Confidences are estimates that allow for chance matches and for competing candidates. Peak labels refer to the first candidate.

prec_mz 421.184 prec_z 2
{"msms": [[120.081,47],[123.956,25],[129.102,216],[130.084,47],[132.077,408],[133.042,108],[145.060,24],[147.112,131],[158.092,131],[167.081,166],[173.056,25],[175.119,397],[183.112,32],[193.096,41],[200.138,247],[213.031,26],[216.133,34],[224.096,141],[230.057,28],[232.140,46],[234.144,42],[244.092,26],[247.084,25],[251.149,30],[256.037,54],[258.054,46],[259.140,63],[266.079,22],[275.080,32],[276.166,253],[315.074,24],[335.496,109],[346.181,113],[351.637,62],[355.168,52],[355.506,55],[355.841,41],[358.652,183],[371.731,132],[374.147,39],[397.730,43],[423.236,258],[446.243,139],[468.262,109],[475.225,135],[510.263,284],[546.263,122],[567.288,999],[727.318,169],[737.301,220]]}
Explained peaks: 175.119 -> y1+ +R, 276.166 -> y2+ +T, 423.236 -> y3+ +F, 510.263 -> y4+ +S, 567.288 -> y5+ +G, 727.318 -> y6+ +C[Carbamidomethyl], 275.080 -> b2+ +NC[Carbamidomethyl], 158.092 -> y1-NH3+, 259.140 -> y2-NH3+, 258.054 -> b2-NH3+, 315.074 -> b3-NH3+, 247.084 -> a2+, 145.060 -> internal GS, 120.081 -> imm(F), 133.042 -> imm(C(cam))
Hits:
- NC[Carbamidomethyl]GSFTR [0.99]
PTMs: carbamidomethylation on C2 | Monoisotopic mass: 840.3548 Da | Explained intensity: 46% | Backbone bonds with an ion: 6 of 6 | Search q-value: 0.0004 | Protein: ATP-citrate synthase (ACLY, P53396) | Taxon: Homo sapiens | Observed mass: 840.353 Da

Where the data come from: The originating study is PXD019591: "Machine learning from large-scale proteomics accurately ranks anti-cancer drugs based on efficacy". Sample: Homo sapiens. Conditions of this sample: material: cancer cell line. Protein digestion was performed with trypsin. Mass spectrometer: Q Exactive Plus.